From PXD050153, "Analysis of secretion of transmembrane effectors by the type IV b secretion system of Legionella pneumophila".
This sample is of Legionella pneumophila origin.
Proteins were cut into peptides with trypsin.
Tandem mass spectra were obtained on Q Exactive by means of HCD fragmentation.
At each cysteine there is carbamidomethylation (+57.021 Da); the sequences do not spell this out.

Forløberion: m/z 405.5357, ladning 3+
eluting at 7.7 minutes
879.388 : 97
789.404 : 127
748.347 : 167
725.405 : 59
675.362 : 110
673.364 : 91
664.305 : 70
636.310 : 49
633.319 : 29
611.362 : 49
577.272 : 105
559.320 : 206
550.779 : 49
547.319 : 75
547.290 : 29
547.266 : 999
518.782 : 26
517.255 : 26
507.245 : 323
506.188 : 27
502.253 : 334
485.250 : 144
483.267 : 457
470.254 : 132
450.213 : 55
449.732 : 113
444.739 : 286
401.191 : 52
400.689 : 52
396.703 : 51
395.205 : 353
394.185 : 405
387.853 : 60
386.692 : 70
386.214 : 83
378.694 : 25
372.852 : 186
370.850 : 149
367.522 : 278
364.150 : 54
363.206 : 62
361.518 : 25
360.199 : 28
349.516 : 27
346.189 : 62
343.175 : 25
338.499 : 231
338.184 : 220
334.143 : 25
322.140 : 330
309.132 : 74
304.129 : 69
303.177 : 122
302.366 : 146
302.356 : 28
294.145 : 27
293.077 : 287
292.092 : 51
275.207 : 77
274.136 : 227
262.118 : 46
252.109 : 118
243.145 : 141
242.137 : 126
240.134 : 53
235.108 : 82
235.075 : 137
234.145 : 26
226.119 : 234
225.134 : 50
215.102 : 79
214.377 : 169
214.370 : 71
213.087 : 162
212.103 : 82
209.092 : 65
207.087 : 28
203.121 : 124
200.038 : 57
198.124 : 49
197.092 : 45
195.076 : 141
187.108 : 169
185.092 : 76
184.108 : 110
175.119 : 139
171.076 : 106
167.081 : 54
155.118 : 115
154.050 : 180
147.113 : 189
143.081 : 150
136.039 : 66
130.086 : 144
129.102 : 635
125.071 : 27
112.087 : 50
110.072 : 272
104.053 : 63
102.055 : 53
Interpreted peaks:
y1 +R	175.119
y2 +Q	303.177
y3 +M(+15.99)	450.213
y4 +P	547.266
y4^2	274.136
y5 +K	675.362
y5^2	338.184
y6 +N	789.404
y6^2	395.205
y7^2 +V	444.739
y8^2 +D	502.253
y9^2 +P	550.779
y9^3	367.522
b2 +NP	212.103
y3-64	386.214
y4-64	483.267
y4-64^2	242.137
y5-64	611.362
y6-64	725.405
y6-64^2	363.206
y6-17^2	386.692
y8-64^2	470.254
y9-64^2	518.782
b2-17	195.076
a2	184.108
Imm-M	104.053
Imm-R-17	112.087
Rank 1: NPDVNKPM(+15.99)QR (0.99)
Elemental formula: C49H83N17O17S
Explained intensity: 37%
Backbone bonds with an ion: 9 of 9
Observed mass: 1213.585 Da